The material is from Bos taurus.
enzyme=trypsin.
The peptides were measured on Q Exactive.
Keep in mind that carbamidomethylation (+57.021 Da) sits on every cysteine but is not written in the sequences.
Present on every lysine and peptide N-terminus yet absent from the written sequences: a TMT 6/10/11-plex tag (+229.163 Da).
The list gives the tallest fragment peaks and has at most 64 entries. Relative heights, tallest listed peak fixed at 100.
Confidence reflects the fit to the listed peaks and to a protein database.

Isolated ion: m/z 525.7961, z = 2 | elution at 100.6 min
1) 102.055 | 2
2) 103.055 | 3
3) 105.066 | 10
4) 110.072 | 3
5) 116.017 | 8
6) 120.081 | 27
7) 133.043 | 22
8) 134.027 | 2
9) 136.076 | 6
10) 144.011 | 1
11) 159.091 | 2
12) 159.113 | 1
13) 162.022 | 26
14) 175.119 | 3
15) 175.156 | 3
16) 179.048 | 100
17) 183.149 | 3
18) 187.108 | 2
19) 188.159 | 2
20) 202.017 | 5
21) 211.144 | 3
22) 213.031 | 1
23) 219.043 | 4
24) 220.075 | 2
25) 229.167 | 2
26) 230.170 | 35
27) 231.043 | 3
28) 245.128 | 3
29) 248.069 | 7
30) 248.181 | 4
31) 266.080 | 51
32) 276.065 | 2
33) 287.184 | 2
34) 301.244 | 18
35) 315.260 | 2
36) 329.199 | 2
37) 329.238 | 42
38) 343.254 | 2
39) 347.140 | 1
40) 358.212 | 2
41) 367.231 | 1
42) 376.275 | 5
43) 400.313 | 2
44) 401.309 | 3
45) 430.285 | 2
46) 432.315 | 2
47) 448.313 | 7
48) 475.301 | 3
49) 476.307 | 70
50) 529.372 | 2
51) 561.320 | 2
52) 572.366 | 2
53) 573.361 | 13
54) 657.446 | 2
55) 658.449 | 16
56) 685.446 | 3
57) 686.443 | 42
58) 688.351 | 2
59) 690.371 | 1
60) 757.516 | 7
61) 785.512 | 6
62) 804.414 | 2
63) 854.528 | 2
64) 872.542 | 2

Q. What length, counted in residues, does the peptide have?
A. Number of residues: 7.

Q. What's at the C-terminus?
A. C (cysteine).

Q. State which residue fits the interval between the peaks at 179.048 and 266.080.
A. The gap is 87.032, which matches serine (S), residue mass 87.032.

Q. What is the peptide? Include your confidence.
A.
* VFPLVSC, probability 0.99

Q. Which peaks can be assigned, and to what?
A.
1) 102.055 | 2 none
2) 103.055 | 3 none
3) 105.066 | 10 none
4) 110.072 | 3 none
5) 116.017 | 8 none
6) 120.081 | 27 F immonium
7) 133.043 | 22 C(cam) immonium
8) 134.027 | 2 none
9) 136.076 | 6 none
10) 144.011 | 1 none
11) 159.091 | 2 none
12) 159.113 | 1 VS-CO internal
13) 162.022 | 26 none
14) 175.119 | 3 none
15) 175.156 | 3 none
16) 179.048 | 100 y1
17) 183.149 | 3 PL-CO internal
18) 187.108 | 2 VS internal
19) 188.159 | 2 none
20) 202.017 | 5 none
21) 211.144 | 3 PL internal
22) 213.031 | 1 none
23) 219.043 | 4 none
24) 220.075 | 2 none
25) 229.167 | 2 none
26) 230.170 | 35 intact tag
27) 231.043 | 3 none
28) 245.128 | 3 FP internal
29) 248.069 | 7 y2-H2O
30) 248.181 | 4 none
31) 266.080 | 51 y2
32) 276.065 | 2 none
33) 287.184 | 2 none
34) 301.244 | 18 a1
35) 315.260 | 2 none
36) 329.199 | 2 none
37) 329.238 | 42 b1
38) 343.254 | 2 none
39) 347.140 | 1 y3-H2O
40) 358.212 | 2 FPL internal
41) 367.231 | 1 none
42) 376.275 | 5 none
43) 400.313 | 2 none
44) 401.309 | 3 none
45) 430.285 | 2 none
46) 432.315 | 2 none
47) 448.313 | 7 a2
48) 475.301 | 3 none
49) 476.307 | 70 b2
50) 529.372 | 2 none
51) 561.320 | 2 none
52) 572.366 | 2 none
53) 573.361 | 13 b3
54) 657.446 | 2 none
55) 658.449 | 16 a4
56) 685.446 | 3 none
57) 686.443 | 42 b4
58) 688.351 | 2 none
59) 690.371 | 1 none
60) 757.516 | 7 a5
61) 785.512 | 6 b5
62) 804.414 | 2 none
63) 854.528 | 2 b6-H2O
64) 872.542 | 2 b6

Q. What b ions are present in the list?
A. b1, b2, b3, b4, b5 and b6.